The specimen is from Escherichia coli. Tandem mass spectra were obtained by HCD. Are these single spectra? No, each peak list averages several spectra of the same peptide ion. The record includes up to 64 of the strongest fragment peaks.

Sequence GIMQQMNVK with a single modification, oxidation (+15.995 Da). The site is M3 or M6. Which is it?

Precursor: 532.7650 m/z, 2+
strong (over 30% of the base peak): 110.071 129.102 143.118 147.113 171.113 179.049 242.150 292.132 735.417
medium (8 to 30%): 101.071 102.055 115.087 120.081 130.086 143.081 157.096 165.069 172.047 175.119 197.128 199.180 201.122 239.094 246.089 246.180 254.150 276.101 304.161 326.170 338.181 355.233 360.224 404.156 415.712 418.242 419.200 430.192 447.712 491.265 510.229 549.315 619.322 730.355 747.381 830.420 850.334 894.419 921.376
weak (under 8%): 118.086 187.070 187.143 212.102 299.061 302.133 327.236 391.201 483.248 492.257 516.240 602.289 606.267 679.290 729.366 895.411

Answer: M3 (GIM[+15.9949]QQMNVK). Agreement with y4 at 491.265, y5 at 619.322 and y6 at 747.381 is found for M3 but not for M6.

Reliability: high, 99%
Explained peaks: {"imm. Q": 101.071, "y1-H2O": 129.102, "y1-NH3": 130.086, "a2": 143.118, "y1": 147.113, "b2": 171.113, "y2": 246.180, "b3-CH4SO": 254.150, "y3": 360.224, "M[+15.9949]QQ internal": 404.156, "y7-CH4SO++": 415.712, "y7++": 447.712, "y4": 491.265, "y5": 619.322, "y6-NH3": 730.355, "y6": 747.381, "y7-CH4SO": 830.420, "y7": 894.419, "y7 13C": 895.411}